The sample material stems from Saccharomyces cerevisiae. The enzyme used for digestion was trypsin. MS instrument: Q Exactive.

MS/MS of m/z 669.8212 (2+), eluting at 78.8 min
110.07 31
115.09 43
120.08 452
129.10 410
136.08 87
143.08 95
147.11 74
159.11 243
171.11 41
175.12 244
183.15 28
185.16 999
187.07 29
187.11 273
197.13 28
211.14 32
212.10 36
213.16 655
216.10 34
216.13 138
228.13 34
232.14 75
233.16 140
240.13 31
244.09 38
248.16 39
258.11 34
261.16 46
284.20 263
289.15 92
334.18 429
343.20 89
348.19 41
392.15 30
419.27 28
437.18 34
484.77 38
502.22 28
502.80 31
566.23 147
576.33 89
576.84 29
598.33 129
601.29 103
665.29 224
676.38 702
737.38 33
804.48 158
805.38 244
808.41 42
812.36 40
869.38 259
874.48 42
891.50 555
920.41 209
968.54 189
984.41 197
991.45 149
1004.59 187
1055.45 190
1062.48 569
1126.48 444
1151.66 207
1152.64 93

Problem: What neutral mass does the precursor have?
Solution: 1337.628 Da, from (m/z − 1.00728) × 2.

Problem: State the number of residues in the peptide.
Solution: Residue count: 12.

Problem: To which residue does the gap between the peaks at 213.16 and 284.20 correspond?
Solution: The gap equals 71.04 and corresponds to alanine (A), which has a residue mass of 71.04.

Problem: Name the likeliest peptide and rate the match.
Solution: IVAADGFVEM[Oxidation]DR, secure, 99%

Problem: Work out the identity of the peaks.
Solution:
120.08,F immonium
175.12,y(1)+
185.16,a(2)+
213.16,b(2)+
244.09,internal ADG
258.11,internal AAD
284.20,b(3)+
437.18,y(3)+
502.22,y(4)-CH4SO+
566.23,y(4)+
601.29,y(5)-CH4SO+
665.29,y(5)+
812.36,y(6)+
869.38,y(7)+
920.41,y(8)-CH4SO+
984.41,y(8)+
991.45,y(9)-CH4SO+
1055.45,y(9)+
1062.48,y(10)-CH4SO+
1126.48,y(10)+

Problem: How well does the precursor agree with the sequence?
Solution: The error is -0.5 ppm relative to the theoretical m/z of 669.8216.